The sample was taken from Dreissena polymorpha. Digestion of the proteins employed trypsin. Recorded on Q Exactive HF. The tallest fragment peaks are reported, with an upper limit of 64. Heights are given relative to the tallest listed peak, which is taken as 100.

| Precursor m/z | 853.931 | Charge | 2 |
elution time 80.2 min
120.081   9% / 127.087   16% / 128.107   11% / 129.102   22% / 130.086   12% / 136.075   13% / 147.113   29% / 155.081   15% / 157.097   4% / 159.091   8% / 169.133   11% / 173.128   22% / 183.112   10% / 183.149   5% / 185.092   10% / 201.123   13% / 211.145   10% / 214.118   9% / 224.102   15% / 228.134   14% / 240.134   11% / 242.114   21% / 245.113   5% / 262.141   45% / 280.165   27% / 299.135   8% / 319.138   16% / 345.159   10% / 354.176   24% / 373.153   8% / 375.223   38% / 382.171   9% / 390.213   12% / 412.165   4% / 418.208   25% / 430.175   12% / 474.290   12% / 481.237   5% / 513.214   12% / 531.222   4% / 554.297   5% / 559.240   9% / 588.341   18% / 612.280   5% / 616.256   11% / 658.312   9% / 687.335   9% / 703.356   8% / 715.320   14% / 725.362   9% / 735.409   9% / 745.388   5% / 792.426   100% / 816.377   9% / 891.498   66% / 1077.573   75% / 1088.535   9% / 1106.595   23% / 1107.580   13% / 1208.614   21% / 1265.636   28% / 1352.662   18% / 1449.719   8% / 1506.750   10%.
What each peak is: 147.113 y1 +K, 262.141 y2 +D, 375.223 y3 +I, 474.290 y4 +V, 588.341 y5 +N, 735.409 y6 +F, 792.426 y7 +G, 891.498 y8 +V, 1077.573 y9 +W, 1208.614 y10 +M, 1265.636 y11 +G, 1352.662 y12 +S, 1449.719 y13 +P, 725.362 y13 2+, 1506.750 y14 +G, 201.123 b2 +VT, 816.377 b8, 129.102 y1-H2O, 130.086 y1-NH3, 245.113 y2-NH3, 183.112 b2-H2O, 240.134 b3-H2O, 481.237 b6-H2O, 612.280 b7-H2O, 173.128 a2, 127.087 internal-GP-CO, 155.081 internal-GP, 157.097 internal-VG, 185.092 internal-PS, 214.118 internal-NV, 224.102 internal-GPS-H2O, 242.114 internal-GPS, 299.135 internal-GPSG, 319.138 internal-GFN, 373.153 internal-PSGM, 418.208 internal-VGFN, 120.081 immonium F, 159.091 immonium W
Putative IDs: {"VTGPSGMWVGFNVIDK": "confident, 99%"}
Mods: none
Molecular formula: C78H119N19O22S
Calculated monoisotopic mass: 1705.8498 Da
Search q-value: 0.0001
Neutral mass: 1705.847 Da
Order not fixed by the main ion series: V1-T2